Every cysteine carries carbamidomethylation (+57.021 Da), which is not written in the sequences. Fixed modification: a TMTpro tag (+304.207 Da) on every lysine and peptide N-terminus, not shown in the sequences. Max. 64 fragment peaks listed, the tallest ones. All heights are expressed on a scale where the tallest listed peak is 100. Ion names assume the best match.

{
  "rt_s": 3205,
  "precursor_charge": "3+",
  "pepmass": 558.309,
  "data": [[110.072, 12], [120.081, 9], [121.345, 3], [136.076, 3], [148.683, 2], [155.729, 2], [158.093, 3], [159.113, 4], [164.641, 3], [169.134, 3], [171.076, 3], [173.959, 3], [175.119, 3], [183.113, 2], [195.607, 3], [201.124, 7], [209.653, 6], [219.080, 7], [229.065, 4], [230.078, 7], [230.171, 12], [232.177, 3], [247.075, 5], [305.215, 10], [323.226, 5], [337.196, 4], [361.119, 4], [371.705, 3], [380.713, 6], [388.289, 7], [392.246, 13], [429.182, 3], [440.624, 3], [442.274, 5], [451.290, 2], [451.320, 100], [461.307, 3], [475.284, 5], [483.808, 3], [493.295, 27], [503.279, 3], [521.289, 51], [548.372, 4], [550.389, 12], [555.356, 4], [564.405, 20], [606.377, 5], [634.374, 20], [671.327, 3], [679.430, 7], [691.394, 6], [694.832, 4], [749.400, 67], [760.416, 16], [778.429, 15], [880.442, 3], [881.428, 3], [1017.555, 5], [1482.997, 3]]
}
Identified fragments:
451.320  y(1)
564.405  y(2)
679.430  y(3)
392.246  b(1)
521.289  b(2)
634.374  b(3)
749.400  b(4)
880.442  b(5)
503.279  b(2)-H2O
493.295  a(2)
606.377  a(3)
219.080  internal DM-CO
230.078  internal ND
247.075  internal DM
361.119  internal DMN
305.215  intact tag
Top candidate: SEIDMNDIK
Confidence: near certain, 99%
Modifications: only the fixed ones; Chemical formula: C59[13C]14H123N13[15N]4O24S; Intensity explained: 62%; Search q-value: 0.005; Protein match: Annexin A1 (ANXA1, P04083); Protein's organism: Homo sapiens

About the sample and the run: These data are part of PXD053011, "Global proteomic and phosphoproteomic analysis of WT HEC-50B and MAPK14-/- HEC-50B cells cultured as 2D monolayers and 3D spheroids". The sample under study is from Homo sapiens. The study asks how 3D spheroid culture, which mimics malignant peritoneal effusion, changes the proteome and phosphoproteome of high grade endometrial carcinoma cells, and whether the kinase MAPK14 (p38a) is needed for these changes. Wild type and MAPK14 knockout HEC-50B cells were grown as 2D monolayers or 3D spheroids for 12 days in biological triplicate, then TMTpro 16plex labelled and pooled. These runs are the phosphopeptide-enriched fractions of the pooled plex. Sample conditions: strain: HEC-50B; material: cells; time: 12 days culture; extract: phosphopeptides (Fe-NTA enrichment); mixed conditions: wild type and MAPK14 knockout, 2D monolayer and 3D spheroid; fraction: 2. Proteolysis was carried out with trypsin. Note that the data were acquired on Orbitrap Exploris 480 with HCD fragmentation.